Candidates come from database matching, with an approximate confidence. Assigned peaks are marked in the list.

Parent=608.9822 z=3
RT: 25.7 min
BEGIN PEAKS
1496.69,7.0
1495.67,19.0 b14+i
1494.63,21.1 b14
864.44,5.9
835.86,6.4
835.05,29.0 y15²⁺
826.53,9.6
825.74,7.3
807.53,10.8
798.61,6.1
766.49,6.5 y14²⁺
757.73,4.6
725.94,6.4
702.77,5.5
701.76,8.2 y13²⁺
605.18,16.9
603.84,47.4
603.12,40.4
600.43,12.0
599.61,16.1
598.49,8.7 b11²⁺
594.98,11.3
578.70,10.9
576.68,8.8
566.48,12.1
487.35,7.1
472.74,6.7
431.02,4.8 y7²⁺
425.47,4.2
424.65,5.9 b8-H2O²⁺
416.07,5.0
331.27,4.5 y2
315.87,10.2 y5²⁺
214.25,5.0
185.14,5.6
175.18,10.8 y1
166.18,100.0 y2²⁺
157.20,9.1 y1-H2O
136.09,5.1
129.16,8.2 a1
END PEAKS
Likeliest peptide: RHETPASSVTEALDRR (confidence 0.99)
Elemental formula: C74H125N27O27
Precursor mass error: +0.5 ppm
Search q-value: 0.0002
Protein: A-kinase anchor protein 10, mitochondrial (Akap10, O88845)
Species: Mus musculus
Observed mass: 1823.925 Da

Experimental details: Organism of origin: Mus musculus. Sample details: strain: Swiss; material: brain synaptic membrane fraction; time: postnatal day 15. Proteolysis: trypsin. Setup: Orbitrap Fusion, HCD. Low-resolution MS/MS; allow 0.5 m/z on fragment masses.